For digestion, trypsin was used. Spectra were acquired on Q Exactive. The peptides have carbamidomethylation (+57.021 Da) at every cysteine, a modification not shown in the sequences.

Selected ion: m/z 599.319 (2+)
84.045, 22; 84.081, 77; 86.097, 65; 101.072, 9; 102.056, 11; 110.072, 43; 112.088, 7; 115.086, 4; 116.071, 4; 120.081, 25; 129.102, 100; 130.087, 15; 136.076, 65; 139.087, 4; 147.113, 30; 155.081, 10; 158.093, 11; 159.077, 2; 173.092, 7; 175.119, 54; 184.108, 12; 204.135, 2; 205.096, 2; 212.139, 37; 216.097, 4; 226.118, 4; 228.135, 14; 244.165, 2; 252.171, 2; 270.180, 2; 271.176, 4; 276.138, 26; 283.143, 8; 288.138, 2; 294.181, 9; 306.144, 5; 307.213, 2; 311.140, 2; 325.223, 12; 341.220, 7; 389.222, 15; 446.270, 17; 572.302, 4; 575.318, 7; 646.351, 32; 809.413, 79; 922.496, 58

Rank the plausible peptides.
M[+15.9949]KLYAESLAR [near certain, 99%]

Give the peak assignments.
84.05,immonium E-H2O
84.08,immonium K-NH3
86.10,immonium L/I
102.06,immonium E
112.09,immonium R-NH3
136.08,immonium Y
158.09,y1-NH3
175.12,y1
212.14,b2-CH4SO
276.14,b2
325.22,b3-CH4SO
389.22,b3
446.27,y4
575.32,y5
646.35,y6
809.41,y7
922.50,y8

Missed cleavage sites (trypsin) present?
1 altogether: after K2.